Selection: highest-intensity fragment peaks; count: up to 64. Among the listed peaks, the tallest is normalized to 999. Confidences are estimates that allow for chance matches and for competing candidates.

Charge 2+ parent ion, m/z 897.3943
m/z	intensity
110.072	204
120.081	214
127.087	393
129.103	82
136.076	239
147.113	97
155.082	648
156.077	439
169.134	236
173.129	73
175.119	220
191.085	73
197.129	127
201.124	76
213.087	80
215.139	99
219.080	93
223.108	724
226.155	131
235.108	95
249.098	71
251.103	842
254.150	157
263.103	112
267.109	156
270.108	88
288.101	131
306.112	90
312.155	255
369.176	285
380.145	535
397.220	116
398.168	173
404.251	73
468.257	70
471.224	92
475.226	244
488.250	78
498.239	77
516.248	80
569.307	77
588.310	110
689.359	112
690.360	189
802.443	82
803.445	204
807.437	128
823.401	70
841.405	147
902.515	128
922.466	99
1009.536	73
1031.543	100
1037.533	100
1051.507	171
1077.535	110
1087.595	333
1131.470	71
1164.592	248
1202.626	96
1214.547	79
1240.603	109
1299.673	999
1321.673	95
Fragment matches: 110.07 is imm. H, 120.08 is imm. F, 127.09 is a2, 155.08 is b2, 156.08 is y1, 226.16 is a3, 254.15 is b3, 267.11 is y2-17, 288.10 is internal GM(ox)T-18, 306.11 is internal GM(ox)T, 312.16 is internal PVD, 369.18 is b4, 397.22 is y3, 468.26 is y4, 488.25 is a5, 498.24 is b5-18, 516.25 is b5, 569.31 is y5, 823.40 is y8-64, 1131.47 is y10, 1214.55 is y11-64
Suggested sequence: GPVDFFDENGM(ox)TALQH
P(correct): 99%
Calculated monoisotopic mass: 1792.7726 Da
Precursor error: +0.8 ppm
Bond coverage: 9 of 15
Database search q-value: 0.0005
Protein: Ankyrin repeat and MYND domain-containing protein 2 (LOC126912202, A0A9R0F1I1)
Observed mass: 1792.774 Da

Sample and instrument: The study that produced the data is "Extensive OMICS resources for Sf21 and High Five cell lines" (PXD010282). Species in the dataset: Spodoptera frugiperda and Trichoplusia ni. Sample details: strain: Sf21; material: cells; extract: tryptic peptides, high pH reversed-phase prefractionated; method: MaxQuant Andromeda peak list, HCD FTMS. Digestion enzyme: trypsin. Processing: isotope clusters collapsed and converted to charge 1; other peaks left as measured.